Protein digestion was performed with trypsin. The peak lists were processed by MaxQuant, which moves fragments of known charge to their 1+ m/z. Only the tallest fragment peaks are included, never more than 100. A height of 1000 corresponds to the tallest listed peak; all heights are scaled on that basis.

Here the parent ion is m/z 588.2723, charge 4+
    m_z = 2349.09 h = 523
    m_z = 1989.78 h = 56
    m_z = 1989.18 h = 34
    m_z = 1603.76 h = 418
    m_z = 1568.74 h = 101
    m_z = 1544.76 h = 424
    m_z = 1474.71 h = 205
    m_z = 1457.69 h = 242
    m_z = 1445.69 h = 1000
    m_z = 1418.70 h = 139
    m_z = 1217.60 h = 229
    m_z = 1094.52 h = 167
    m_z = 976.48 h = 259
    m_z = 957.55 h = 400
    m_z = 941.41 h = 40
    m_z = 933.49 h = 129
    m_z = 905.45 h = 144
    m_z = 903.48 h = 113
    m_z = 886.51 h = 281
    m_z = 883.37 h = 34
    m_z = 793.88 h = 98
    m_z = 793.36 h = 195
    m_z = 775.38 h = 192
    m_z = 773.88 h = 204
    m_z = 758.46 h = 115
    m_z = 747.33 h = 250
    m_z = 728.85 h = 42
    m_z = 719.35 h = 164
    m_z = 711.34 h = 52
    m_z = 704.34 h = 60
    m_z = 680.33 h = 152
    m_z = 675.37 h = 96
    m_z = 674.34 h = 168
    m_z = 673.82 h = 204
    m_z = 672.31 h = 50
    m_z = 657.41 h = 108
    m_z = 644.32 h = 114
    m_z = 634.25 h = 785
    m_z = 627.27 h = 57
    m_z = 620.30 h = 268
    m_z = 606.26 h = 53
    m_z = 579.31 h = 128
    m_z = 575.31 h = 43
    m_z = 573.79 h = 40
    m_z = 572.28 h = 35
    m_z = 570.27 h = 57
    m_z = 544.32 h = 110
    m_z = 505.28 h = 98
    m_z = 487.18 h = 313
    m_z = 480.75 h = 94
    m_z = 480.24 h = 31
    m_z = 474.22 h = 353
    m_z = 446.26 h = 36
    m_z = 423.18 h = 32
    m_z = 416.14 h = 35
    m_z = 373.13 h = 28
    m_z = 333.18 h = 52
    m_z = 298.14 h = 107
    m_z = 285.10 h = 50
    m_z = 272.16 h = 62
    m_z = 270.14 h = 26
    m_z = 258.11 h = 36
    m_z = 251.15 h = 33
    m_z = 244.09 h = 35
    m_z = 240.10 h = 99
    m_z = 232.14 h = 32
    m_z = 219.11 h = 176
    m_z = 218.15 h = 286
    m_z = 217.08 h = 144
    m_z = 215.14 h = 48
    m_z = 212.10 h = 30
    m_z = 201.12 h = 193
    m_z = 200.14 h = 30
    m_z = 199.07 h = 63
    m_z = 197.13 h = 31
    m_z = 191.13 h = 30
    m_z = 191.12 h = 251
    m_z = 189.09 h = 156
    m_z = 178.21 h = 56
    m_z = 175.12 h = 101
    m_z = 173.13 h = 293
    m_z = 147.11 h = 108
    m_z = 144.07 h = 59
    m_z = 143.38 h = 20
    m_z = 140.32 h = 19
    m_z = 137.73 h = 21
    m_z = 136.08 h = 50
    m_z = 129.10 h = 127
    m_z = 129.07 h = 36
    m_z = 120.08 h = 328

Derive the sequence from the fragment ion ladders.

A precursor at m/z 588.2723 with charge 4+ means a neutral mass of 2349.060 Da.

From the C-terminus, the y series, with water plus one proton (19.018) as its origin:
y1 147.11: +128.09 = K
y2 218.15: +71.04 = A
y3 333.18: +115.03 = D
y4 446.26: +113.08 = L/I
y5 575.31: +129.05 = E
y6 704.34: +129.03 = E
y7 775.38: +71.04 = A
y8 903.48: +128.10 = K
y 1217.60: +314.12 = a mass that would fit Q + W
y 1474.71: +257.11 = a mass that would fit A + W, or E + Q
y 1603.76: +129.05 = E
From the last y ion to the intact peptide (MH+): 746.31 = residues not identified by this step

Reading from the N-terminal end, the b series starts at a proton (1.007):
b2 285.10: +284.09 = a mass that would fit H + M(+15.99)
b3 416.14: +131.04 = M
b4 487.18: +71.04 = A
b5 634.25: +147.07 = F
b6 747.33: +113.08 = L/I

These steps get as far as [284.09 Da]MAFLE[257.11 Da][314.12 Da]KAEELDAK, leaving the gaps open. L stands for leucine or isoleucine, which have the same mass.

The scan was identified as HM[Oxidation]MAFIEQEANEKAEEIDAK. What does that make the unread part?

284.09: HM[Oxidation], 284.094 by calculation
257.11: QE, 257.101 by calculation
314.12: ANE, 314.123 by calculation
The peptide's calculated mass is 2349.062 Da.

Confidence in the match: 95%
Annotation: {"immonium F": 120.08, "y1-H2O": 129.10, "y1": 147.11, "y2-NH3": 201.12, "y2": 218.15, "b4^2+": 244.09, "b2": 285.10, "y3": 333.18, "b3": 416.14, "b4-CH4SO": 423.18, "y4": 446.26, "b4": 487.18, "y10^2+": 573.79, "y5": 575.31, "a5": 606.26, "b5": 634.25, "y12^2+": 673.82, "y6": 704.34, "y13-H2O^2+": 728.85, "b6": 747.33, "y7": 775.38, "y14-H2O^2+": 793.36, "y14-NH3^2+": 793.88, "y8": 903.48, "y11": 1217.60, "y13-NH3": 1457.69, "y13": 1474.71, "y14": 1603.76}